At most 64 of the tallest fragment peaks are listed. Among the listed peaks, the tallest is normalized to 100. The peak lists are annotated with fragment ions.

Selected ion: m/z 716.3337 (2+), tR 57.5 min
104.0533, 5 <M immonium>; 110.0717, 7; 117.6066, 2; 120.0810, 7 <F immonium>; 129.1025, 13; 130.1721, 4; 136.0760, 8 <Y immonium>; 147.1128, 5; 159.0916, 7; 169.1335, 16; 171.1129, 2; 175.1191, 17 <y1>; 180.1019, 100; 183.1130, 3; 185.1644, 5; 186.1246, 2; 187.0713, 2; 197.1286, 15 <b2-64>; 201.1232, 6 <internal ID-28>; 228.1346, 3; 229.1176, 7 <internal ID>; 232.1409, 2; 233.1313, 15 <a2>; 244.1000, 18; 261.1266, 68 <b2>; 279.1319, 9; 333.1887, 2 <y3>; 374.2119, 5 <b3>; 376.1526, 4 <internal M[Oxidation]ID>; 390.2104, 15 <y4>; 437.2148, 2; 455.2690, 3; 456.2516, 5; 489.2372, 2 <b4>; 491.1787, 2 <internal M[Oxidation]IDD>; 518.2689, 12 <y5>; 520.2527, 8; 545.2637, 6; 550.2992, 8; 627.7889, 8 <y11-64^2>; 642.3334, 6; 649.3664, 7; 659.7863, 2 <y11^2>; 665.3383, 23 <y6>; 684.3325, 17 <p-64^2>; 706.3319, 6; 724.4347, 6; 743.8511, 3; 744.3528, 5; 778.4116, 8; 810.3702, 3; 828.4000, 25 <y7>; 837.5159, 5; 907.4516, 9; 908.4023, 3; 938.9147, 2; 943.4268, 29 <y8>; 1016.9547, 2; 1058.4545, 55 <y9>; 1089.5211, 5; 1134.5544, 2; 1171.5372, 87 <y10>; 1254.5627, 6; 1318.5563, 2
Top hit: IM[Oxidation]IDDYFQGGTR (very strong)
Mods: oxidation on M2
Intensity explained: 58%
Residues whose order the peaks leave open: G10-T11

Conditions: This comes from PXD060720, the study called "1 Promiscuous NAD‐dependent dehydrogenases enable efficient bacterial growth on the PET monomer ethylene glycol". Source organism: Paracoccus denitrificans SD1. The sample: material: cells. Protein digestion was performed with trypsin. Spectra from Orbitrap Exploris 480, fragmentation method HCD.